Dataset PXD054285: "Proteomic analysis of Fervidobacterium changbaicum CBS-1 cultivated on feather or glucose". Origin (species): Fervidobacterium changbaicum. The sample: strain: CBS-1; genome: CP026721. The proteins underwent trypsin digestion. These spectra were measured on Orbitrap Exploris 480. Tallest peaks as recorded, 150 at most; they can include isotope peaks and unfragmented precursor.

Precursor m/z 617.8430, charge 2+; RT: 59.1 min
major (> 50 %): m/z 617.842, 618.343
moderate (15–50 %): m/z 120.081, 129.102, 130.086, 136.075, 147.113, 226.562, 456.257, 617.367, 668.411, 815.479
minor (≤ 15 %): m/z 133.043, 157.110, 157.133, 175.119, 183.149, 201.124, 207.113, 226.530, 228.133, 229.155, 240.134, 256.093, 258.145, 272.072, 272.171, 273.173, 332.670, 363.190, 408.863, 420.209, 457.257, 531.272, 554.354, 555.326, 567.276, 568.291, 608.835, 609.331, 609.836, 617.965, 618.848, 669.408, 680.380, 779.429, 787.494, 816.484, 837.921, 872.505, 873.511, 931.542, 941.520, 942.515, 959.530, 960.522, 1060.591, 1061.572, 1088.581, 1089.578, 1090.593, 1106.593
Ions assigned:
| m/z | ion |
|---|---|
| 120.08 | immonium F |
| 129.10 | y1-H2O |
| 130.09 | y1-NH3 |
| 147.11 | y1 |
| 258.15 | y2-H2O |
| 363.19 | y3 |
| 420.21 | y4 |
| 456.26 | b4 |
| 457.26 | b4 iso1 |
| 531.27 | y10-NH3++ |
| 555.33 | b5 |
| 567.28 | y5 |
| 608.84 | precursor-H2O++ |
| 609.33 | precursor-NH3++ |
| 609.84 | precursor-NH3++ iso1 |
| 617.84 | precursor++ |
| 618.34 | precursor++ iso1 |
| 618.85 | precursor++ iso2 |
| 668.41 | b6 |
| 779.43 | y7 |
| 815.48 | b7 |
| 816.48 | b7 iso1 |
| 872.51 | b8 |
| 873.51 | b8 iso1 |
| 931.54 | a9 |
| 941.52 | b9-H2O |
| 942.52 | b9-H2O iso1 |
| 959.53 | b9 |
| 1088.58 | b10 |
| 1089.58 | b10 iso1 |
Best match: RLADVLFGSEK
Probability correct: 50%
Other contenders: RLADVIFGSEK (confidence 50%)
Neutral mass: 1233.671 Da